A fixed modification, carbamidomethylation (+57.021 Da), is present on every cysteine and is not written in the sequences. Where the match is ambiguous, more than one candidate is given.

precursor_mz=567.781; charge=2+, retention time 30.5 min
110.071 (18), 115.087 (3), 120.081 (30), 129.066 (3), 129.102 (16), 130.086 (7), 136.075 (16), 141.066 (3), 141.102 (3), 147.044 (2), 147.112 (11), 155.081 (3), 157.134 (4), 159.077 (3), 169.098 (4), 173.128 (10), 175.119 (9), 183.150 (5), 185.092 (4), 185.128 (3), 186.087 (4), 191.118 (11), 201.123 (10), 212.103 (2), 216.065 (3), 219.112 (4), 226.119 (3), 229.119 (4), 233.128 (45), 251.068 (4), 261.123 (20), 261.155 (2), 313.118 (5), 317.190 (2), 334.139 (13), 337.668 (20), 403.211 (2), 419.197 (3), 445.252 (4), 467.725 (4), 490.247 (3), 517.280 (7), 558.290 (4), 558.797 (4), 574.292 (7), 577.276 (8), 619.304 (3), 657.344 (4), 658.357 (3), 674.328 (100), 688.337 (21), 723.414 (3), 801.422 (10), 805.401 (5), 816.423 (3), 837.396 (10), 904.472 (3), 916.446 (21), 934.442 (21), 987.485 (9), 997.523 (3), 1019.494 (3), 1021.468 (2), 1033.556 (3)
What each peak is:
175.119  y1
403.211  y3
490.247  y4
577.276  y5
674.328  y6
337.668  y6^2+
837.396  y7
419.197  y7^2+
934.442  y8
467.725  y8^2+
1021.468  y9
201.123  b2
558.290  b5
173.128  a2
185.092  internal SP
233.128  internal PY-CO
261.123  internal PY
136.075  immonium Y
Shortlist:
1. LSPYPSSPMR (prob. 0.99)
Mods: none; Chemical formula: C50H79N13O15S; Calculated monoisotopic mass: 1133.5539 Da; Explained intensity: 50%; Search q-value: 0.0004

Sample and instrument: Species in the dataset: Homo sapiens and Mus musculus. Sample conditions: strain: C57BL/6; material: cerebellum; genotype: wild type; extract: whole tissue lysate (8 M urea); method: Orbitrap Exploris 480. Peptides were generated by digestion with trypsin. Which fragmentation method? HCD.